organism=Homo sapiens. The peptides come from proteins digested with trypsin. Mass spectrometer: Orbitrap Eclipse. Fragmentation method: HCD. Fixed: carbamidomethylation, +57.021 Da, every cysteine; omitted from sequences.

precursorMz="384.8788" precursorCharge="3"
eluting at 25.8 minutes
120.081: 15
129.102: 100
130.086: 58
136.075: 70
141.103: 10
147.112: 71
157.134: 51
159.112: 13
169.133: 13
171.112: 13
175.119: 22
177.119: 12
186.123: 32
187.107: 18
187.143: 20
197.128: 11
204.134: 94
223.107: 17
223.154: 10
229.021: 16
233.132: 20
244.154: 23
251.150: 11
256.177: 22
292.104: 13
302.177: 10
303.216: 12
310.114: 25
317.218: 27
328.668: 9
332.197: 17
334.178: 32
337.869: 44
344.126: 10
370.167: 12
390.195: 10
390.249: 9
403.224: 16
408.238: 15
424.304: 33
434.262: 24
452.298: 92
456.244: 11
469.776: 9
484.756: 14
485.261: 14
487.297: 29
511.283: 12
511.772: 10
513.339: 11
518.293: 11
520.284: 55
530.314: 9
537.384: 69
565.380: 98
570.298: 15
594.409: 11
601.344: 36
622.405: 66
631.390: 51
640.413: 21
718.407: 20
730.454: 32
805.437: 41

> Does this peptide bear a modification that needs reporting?
No, none to report.

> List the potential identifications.
1. ALYSSIKNEK (very strong)

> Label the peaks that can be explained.
129.102 -> y1-H2O | 147.112 -> y1 | 136.075 -> Y immonium | 130.086 -> y1-NH3 | 157.134 -> a2 | 805.437 -> y7 | 718.407 -> y6 | 403.224 -> y7++ | 485.261 -> y8++ M+1 | 484.756 -> y8++ | 518.293 -> y4 | 390.195 -> y3

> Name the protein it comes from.
PH and SEC7 domain-containing protein 1 (PSD, A5PKW4), residues 698 to 707.